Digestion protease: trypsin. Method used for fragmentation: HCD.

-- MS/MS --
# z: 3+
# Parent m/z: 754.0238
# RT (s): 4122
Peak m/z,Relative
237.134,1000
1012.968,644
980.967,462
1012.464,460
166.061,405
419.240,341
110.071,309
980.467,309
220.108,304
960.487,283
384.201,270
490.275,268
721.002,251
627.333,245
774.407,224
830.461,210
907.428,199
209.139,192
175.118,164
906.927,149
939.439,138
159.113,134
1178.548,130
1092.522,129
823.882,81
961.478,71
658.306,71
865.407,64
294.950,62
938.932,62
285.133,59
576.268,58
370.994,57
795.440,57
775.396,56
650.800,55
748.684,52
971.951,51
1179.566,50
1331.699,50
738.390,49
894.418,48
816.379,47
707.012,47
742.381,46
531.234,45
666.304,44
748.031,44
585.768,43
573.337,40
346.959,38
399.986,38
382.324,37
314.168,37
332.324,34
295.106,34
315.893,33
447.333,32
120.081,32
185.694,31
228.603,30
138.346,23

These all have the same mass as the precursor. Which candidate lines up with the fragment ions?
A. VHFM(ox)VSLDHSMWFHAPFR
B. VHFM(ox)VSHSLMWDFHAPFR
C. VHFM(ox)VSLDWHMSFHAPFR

Answer A: VHFM(ox)VSLDHSMWFHAPFR. Matching b and y ions: 16 for A, 12 for B and 13 for C.

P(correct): 98%
Ion assignments:
* 175.118 = y1+
* 419.240 = y3+
* 490.275 = y4+
* 627.333 = y5+
* 314.168 = y5++
* 774.407 = y6+
* 960.487 = y7+
* 1178.548 = y9+
* 658.306 = y10++
* 865.407 = y14++
* 938.932 = y15++
* 1012.464 = y16++
* 721.002 = y17+++
* 237.134 = b2+
* 384.201 = b3+
* 531.234 = b4+
* 650.800 = b11++
* 906.927 = y15-CH4SO++
* 980.467 = y16-CH4SO++
* 576.268 = b10-H2O++
* 209.139 = a2+
* 748.031 = p-H2O+++
* 285.133 = int HF
* 110.071 = H immonium
* 120.081 = F immonium
* 907.428 = y15-CH4SO++ isotope
* 939.439 = y15++ isotope
* 980.967 = y16-CH4SO++ isotope
* 1012.968 = y16++ isotope